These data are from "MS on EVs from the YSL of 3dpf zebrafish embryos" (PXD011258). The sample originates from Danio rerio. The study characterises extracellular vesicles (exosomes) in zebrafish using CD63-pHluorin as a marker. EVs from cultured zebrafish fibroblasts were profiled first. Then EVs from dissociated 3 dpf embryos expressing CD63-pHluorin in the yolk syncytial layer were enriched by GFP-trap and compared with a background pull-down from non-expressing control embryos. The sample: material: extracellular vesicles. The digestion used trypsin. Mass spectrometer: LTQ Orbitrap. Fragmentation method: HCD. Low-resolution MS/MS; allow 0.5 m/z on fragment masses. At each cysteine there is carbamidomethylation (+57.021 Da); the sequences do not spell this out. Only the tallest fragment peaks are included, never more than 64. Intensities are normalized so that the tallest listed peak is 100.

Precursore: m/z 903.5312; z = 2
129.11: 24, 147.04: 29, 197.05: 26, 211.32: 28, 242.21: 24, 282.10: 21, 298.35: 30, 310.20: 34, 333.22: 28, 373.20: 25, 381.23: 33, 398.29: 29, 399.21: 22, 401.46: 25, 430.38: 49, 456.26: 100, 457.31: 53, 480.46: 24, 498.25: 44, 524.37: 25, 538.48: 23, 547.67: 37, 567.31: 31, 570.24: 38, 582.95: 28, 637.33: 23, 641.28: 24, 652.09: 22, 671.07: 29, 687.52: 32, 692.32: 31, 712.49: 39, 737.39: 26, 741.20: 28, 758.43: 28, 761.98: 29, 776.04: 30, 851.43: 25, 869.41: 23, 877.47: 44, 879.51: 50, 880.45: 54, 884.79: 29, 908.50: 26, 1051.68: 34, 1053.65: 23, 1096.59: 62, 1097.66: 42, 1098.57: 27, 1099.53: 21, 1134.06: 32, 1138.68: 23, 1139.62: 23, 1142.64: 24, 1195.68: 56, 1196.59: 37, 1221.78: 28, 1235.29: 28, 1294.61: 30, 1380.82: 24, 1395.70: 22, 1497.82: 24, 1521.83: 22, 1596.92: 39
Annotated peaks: 147.04 = y1 +K | 456.26 = y4 +PLV | 879.51 = y8 | 1096.59 = y10 +GC | 1195.68 = y11 +V | 1294.61 = y12 +V | 1395.70 = y13 +T | 310.20 = b3 +LPV | 129.11 = y1-H2O | 692.32 = b7-H2O | 282.10 = a3 | 1097.66 = y10 13C | 1196.59 = y11 13C
Top candidate: LPVTTVVGCPINVPLVK
Confidence: 99%
Modifications: only the fixed ones | Molecular formula: C83H144N20O22S | Precursor mass error: -0.3 ppm | Explained intensity: 26% | Bonds covered: 8 of 16 | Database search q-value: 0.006 | Organism: Danio rerio | Stretches of unproven order: L1-V3, G8-C9, P10-V13, P14-V16